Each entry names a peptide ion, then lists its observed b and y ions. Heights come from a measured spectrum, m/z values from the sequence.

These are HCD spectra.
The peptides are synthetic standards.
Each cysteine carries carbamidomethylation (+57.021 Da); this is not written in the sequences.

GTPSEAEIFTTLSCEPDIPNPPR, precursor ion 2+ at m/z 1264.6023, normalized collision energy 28
175.119;109 y1
369.224;348 y3
580.320;999 y5
693.404;359 y6
785.368;184 b8
905.484;541 y8
1034.526;116 y9
1134.531;121 b11
1185.568;298 y21²⁺
1194.557;188 y10
1247.615;145 b12
1281.589;758 y11
1394.673;371 y12
1495.721;478 y13
1596.769;423 y14
1743.837;427 y15

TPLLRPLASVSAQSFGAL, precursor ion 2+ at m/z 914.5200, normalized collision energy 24
132.102;75 y1
199.108;42 b2
203.139;115 y2
260.160;139 y3
312.192;115 b3
407.229;338 y4
425.276;89 b4
475.295;10 b9²⁺
494.261;321 y5
524.829;51 b10²⁺
568.345;106 b11²⁺
581.377;470 b5
603.864;92 b12²⁺
622.320;182 y6
667.893;557 b13²⁺
711.409;715 b14²⁺
758.928;20 y15²⁺
780.389;136 y8
784.943;276 b15²⁺
791.514;143 b7
813.454;999 b16²⁺
815.470;31 y16²⁺
848.973;962 b17²⁺
862.551;292 b8
863.996;40 y17²⁺
879.457;28 y9
949.583;120 b9
966.489;70 y10
1037.526;32 y11
1048.651;585 b10
1135.683;252 b11
1206.720;431 b12
1247.663;152 y13
1334.779;557 b13
1403.764;124 y14
1421.811;299 b14
1516.848;41 y15
1568.880;49 b15
1625.901;11 b16
1629.932;16 y16

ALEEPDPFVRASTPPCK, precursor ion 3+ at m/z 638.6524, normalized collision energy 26
147.113;118 y1
185.128;246 b2
314.171;100 b3
443.214;65 b4
501.249;113 y4
602.297;34 y5
613.314;61 b11²⁺
630.332;541 y11²⁺
687.845;39 y12²⁺
689.329;25 y6
736.372;999 y13²⁺
800.893;260 y14²⁺
865.414;599 y15²⁺
921.956;14 y16²⁺
1162.604;18 y10

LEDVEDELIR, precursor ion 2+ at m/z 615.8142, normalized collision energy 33
175.119;180 y1
243.134;520 b2
288.203;72 y2
358.161;512 b3
387.703;1 y6²⁺
401.287;105 y3
437.237;4 y7²⁺
457.229;20 b4
530.330;268 y4
559.272;3 y9²⁺
586.272;12 b5
645.357;310 y5
701.299;23 b6
774.399;581 y6
830.341;5 b7
873.468;290 y7
988.495;999 y8
1117.537;220 y9